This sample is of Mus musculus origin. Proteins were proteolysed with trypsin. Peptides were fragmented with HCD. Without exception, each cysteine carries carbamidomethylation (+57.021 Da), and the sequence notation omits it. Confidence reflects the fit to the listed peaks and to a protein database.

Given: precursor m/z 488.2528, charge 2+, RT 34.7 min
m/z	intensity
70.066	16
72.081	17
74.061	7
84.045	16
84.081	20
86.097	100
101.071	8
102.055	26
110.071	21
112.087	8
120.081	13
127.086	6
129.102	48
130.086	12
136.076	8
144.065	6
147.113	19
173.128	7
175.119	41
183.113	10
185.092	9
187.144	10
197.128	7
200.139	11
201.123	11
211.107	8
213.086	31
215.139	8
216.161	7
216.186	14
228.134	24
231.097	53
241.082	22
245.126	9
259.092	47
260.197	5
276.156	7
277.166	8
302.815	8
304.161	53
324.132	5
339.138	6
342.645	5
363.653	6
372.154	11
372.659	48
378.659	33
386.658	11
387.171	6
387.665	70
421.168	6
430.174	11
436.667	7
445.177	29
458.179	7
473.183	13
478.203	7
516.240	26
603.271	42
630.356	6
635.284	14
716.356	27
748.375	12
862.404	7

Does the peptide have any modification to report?
No reportable modification.

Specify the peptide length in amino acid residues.
The peptide is 8 residues long.

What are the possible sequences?
#1 LNLTEEEK, probability 0.99

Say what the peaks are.
74.061 imm(T); 84.045 imm(E-H2O); 84.081 imm(K-NH3); 86.097 imm(L/I); 102.055 imm(E); 129.102 y1-H2O; 130.086 y1-NH3; 147.113 y1; 200.139 a2; 211.107 b2-NH3; 228.134 b2; 276.156 y2; 516.240 y4-H2O; 635.284 y5; 748.375 y6; 862.404 y7

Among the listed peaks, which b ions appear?
b2.

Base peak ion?
For m/z 86.097, the assignment is imm(L/I): the immonium ion of leucine or isoleucine.